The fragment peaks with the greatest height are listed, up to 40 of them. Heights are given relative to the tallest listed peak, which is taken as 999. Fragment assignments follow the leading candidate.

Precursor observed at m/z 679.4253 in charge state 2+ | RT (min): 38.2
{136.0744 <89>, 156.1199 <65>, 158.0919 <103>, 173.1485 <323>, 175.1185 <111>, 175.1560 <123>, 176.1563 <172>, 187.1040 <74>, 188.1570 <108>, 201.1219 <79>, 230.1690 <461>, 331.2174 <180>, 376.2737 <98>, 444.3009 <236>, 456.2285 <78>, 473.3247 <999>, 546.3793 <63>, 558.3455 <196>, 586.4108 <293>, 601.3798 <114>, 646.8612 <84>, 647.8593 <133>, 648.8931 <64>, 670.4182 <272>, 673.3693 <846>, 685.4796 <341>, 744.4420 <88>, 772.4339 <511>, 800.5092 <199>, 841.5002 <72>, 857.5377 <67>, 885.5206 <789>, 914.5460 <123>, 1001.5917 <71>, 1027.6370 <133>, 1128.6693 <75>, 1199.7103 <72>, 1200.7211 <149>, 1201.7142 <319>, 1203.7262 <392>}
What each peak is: 230.1690 [whole tag], 331.2174 [b1], 376.2737 [y1], 444.3009 [b2], 473.3247 [y2], 558.3455 [b3], 586.4108 [y3], 670.4182 [precursor-H2O^2], 673.3693 [b4], 685.4796 [y4], 744.4420 [a5], 772.4339 [b5], 800.5092 [y5], 885.5206 [b6], 914.5460 [y6], 1027.6370 [y7]
Proposed peptide: (tmt)-TLNDVLPK(tmt) (99%)
Mods: a TMT 6/10/11-plex tag on the N-terminus and a TMT 6/10/11-plex tag on K8 | Monoisotopic mass: 1356.8382 Da | Intensity explained: 66% | Bonds covered: 7 of 7 | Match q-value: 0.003 | Precursor neutral mass: 1356.836 Da | Termini: one end was not made by the enzyme | Order taken from the database: none

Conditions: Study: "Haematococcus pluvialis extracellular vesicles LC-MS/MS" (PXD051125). The sample: organism: Haematococcus pluvialis; material: extracellular vesicles from culture medium; treatment: high light (350 µmol/m2/s) and sodium acetate (45 mM) stress; extract: exosome protein extraction kit, tryptic peptides; method: TMT labelling, HPLC fractionation, LC-MS/MS. Digest: trypsin.